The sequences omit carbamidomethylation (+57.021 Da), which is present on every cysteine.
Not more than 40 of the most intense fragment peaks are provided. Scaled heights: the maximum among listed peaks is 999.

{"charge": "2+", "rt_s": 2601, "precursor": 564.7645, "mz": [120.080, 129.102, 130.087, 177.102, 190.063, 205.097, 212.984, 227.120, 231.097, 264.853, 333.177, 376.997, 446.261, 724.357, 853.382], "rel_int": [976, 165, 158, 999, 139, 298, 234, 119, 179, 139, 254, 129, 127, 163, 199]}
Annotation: 120.080 immonium F, 129.102 y1-H2O, 130.087 y1-NH3, 177.102 a2, 205.097 b2, 333.177 y3, 446.261 y4, 724.357 y6
Likeliest peptide: GFAEDYLGEK 99%
Mods: none
Chemical formula: C51H73N11O18
Theoretical neutral mass: 1127.5135 Da
Intensity explained: 73%
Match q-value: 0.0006
Order not shown by the fragments: G1-F2, A3-E4, D5-Y6, G8-K10

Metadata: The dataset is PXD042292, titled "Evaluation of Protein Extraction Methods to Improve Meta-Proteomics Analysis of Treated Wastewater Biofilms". Proteins were digested with trypsin. The instrument was Q Exactive HF.